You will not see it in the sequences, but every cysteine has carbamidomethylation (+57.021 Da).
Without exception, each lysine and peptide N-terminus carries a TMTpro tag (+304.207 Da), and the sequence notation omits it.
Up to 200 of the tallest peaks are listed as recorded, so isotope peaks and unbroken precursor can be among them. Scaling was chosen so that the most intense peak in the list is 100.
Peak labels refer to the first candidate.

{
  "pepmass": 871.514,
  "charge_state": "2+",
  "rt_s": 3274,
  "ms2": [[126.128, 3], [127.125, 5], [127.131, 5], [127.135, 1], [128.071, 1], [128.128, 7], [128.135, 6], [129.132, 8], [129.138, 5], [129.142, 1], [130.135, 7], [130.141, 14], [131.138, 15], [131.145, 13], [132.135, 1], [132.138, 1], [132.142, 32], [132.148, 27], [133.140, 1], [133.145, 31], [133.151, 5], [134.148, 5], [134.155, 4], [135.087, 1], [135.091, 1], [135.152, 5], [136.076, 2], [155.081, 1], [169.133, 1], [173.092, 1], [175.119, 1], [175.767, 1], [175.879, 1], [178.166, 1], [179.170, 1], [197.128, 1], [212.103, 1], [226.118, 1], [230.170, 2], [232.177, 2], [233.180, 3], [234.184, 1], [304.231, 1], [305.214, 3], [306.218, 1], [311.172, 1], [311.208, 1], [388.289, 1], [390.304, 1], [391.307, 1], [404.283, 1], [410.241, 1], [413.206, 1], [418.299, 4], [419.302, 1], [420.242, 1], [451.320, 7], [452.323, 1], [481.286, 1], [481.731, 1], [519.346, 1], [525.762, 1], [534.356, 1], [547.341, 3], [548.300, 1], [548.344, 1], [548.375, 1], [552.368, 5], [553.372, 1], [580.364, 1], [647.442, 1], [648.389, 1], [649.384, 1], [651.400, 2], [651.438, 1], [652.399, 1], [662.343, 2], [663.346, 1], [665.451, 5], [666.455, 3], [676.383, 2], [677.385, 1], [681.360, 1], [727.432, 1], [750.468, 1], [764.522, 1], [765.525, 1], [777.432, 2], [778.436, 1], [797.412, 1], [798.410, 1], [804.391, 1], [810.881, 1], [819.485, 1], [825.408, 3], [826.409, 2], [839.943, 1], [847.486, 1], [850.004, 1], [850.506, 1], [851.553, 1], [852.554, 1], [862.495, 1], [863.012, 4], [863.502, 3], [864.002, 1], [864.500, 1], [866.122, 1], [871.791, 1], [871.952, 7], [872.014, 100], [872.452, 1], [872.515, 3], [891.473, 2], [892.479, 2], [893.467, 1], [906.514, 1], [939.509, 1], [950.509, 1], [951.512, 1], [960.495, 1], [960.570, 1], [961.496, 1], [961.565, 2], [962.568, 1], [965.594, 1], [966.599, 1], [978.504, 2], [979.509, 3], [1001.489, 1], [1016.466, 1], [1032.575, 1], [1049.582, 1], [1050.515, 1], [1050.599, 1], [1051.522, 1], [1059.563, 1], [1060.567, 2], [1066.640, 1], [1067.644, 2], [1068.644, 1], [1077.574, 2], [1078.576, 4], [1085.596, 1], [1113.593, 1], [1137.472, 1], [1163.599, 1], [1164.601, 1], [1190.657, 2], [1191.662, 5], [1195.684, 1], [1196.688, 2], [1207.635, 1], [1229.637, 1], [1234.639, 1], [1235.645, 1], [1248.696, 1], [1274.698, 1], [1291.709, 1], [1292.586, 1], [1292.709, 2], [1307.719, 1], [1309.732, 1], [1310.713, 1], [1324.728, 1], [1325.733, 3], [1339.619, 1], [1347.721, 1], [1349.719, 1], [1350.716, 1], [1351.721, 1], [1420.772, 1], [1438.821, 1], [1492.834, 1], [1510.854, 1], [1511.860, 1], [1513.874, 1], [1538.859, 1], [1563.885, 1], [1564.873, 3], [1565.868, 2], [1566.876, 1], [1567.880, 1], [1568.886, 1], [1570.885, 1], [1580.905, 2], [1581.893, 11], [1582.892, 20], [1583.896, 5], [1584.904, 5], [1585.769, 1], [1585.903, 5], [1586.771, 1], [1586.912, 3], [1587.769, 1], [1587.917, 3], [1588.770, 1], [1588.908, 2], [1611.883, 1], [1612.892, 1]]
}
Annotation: y1+ +K 451.320, y2+ +T 552.368, y3+ +L 665.451, y4+ +V 764.522, y5+ +S 851.553, y6+ +N 965.594, y7+ +T 1066.640, y8+ +E 1195.684, y9+ +E 1324.728, b1+ +L 418.299, b2+ +E 547.341, b3+ +E 676.383, b4+ +T 777.432, b5+ +N 891.473, b6+ +S 978.504, b7+ +V 1077.574, b8+ +L 1190.657, b9+ +T 1291.709, y2-H2O+ 534.356, y3-H2O+ 647.442, b6-H2O+ 960.495, b7-H2O+ 1059.563, a1+ 390.304, a2+ 519.346, a3+ 648.389, a6+ 950.509, a7+ 1049.582, tag ion 305.214, reporter 126.128, reporter 127.125, reporter 127.131, reporter 127.135, reporter 128.128, reporter 128.135, reporter 129.132, reporter 129.138, reporter 129.142, reporter 130.135, reporter 130.141, reporter 131.138, reporter 131.145, reporter 132.135, reporter 132.138, reporter 132.142, reporter 132.148, reporter 133.140, reporter 133.145, reporter 133.151, reporter 134.148, reporter 134.155, reporter 135.152, tag ion isotope 306.218, a1+ isotope 391.307, b1+ isotope 419.302, y1+ isotope 452.323, b2+ isotope 548.344, y2+ isotope 553.372, y3+ isotope 666.455, b3+ isotope 677.385, y4+ isotope 765.525, b4+ isotope 778.436, b5+ isotope 892.479, a6+ isotope 951.512, b6-H2O+ isotope 961.496, y6+ isotope 966.599
Leading candidate: LEETNSVLTK [99%]
Modifications: only the fixed ones | Share of listed intensity explained: 50% | Cleavages seen: 9 of 9 | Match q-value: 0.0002 | Organism: Mus musculus | Measured neutral mass: 1741.013 Da | Stretches of unproven order: none

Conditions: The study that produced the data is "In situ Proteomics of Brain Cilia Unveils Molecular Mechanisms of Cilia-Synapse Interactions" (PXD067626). Organism(s): Mus musculus. Conditions of this sample: extract: streptavidin-enriched biotinylated proteins; fraction: fraction 5. Peptides were produced with trypsin as the protease. Tandem mass spectra were obtained by HCD.